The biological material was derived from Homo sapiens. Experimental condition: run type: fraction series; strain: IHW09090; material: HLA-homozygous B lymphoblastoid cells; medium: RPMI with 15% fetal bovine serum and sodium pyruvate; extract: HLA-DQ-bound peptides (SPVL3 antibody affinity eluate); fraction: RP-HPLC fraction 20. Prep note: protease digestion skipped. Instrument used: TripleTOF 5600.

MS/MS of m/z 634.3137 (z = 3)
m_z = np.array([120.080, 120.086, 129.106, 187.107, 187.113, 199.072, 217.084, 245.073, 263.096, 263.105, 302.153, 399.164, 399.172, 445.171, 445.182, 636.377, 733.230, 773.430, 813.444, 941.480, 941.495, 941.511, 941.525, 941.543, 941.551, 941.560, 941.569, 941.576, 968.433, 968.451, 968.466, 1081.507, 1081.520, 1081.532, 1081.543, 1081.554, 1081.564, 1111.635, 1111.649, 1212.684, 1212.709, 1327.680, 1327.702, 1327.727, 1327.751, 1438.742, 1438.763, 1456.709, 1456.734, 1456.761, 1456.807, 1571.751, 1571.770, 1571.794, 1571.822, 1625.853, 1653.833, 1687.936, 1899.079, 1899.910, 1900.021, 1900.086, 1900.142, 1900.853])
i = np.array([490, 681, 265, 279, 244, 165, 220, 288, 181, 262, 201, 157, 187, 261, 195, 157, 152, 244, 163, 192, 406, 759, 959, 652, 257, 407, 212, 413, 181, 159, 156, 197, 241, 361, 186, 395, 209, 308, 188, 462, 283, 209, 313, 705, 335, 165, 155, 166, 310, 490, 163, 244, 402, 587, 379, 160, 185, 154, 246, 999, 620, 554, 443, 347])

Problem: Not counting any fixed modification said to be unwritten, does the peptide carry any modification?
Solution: Yes (cyclisation to pyroglutamate on the N-terminus).

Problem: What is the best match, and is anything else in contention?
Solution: (pyro)-QAFDEDTGLPAHARYVK, 0.99

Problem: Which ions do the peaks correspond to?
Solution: 636.377 [y5]; 773.430 [y6]; 941.525 [y8]; 1111.635 [y10]; 1212.684 [y11]; 1327.702 [y12]; 1456.761 [y13]; 1571.770 [y14]; 445.171 [b4]; 1438.742 [y13-H2O]; 302.153 [a3]; 120.080 [Imm-F]

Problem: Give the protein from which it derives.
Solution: Desmoglein-2 (DSG2, Q14126), residues 414 to 430.